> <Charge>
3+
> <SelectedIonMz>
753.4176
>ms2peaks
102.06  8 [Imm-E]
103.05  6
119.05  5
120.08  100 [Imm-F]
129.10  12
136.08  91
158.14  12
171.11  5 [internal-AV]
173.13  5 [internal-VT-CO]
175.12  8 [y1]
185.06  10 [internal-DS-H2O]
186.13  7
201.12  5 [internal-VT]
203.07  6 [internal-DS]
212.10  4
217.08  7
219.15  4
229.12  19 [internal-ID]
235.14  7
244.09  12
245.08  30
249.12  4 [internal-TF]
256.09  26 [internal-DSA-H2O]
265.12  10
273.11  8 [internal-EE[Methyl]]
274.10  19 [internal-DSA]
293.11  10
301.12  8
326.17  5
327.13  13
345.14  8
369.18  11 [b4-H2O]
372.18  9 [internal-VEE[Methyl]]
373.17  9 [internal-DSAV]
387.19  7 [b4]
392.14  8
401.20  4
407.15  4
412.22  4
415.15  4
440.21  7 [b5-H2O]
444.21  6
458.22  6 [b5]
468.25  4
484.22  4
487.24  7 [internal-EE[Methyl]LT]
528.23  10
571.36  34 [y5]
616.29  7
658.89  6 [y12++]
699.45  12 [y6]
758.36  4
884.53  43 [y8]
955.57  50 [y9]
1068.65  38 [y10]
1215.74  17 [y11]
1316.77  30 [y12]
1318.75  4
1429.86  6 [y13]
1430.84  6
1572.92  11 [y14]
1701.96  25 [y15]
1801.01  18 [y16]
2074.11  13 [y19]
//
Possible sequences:
- AIDSAVEE[Methyl]LTFIAGQKPVVTR | likely
- AIDSAVE[Methyl]ELTFIAGQKPVVTR | long shot
Taxon: Bacillus subtilis
Neutral mass: 2257.231 Da

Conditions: The origin of the sample is Bacillus subtilis subsp. subtilis str. 168. Sample conditions: strain: 168. Enzymatic digestion was performed using trypsin. The spectra were recorded on Q Exactive.